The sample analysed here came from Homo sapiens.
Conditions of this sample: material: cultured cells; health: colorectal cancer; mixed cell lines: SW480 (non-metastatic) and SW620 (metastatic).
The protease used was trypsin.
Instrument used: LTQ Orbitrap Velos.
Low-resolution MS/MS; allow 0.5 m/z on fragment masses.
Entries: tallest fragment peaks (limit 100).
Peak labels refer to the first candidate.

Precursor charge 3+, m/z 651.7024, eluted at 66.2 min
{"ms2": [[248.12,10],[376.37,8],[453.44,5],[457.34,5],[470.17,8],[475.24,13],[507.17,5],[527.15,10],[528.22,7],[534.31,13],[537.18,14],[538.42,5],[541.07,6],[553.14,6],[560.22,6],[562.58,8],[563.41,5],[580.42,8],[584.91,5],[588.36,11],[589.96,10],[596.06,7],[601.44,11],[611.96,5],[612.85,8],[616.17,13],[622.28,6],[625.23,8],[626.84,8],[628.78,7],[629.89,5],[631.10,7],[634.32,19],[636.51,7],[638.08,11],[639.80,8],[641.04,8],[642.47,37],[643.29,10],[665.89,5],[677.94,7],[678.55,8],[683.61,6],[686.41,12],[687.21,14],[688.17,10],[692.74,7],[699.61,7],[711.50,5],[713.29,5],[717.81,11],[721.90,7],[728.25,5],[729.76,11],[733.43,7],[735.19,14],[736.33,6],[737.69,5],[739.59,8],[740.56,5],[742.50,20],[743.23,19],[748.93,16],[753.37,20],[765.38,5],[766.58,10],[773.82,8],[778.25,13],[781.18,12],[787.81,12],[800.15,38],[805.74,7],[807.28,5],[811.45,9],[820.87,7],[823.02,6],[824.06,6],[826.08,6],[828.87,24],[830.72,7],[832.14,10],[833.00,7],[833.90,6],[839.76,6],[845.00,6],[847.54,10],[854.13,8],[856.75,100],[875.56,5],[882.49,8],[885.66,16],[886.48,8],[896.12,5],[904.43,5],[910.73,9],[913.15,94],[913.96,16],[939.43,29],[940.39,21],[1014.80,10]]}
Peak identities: {"y2+": 248.12, "y4+": 475.24, "y9++": 534.31, "y5+": 588.36, "y6+": 735.19, "y6+ isotope": 736.33, "y13++": 742.50, "y14++": 800.15, "b7-H2O+": 811.45, "y15++": 856.75, "y7+": 882.49, "y16++": 913.15, "y8+": 939.43, "y8+ isotope": 940.39}
Peptide matches: {"KLIDEMVGKGFFLVQTK": "high"}
Elemental formula: C91H149N21O24S; Calculated mass: 1952.0805 Da; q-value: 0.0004; Order not shown by the fragments: E5-G8, V14-Q15, T16-K17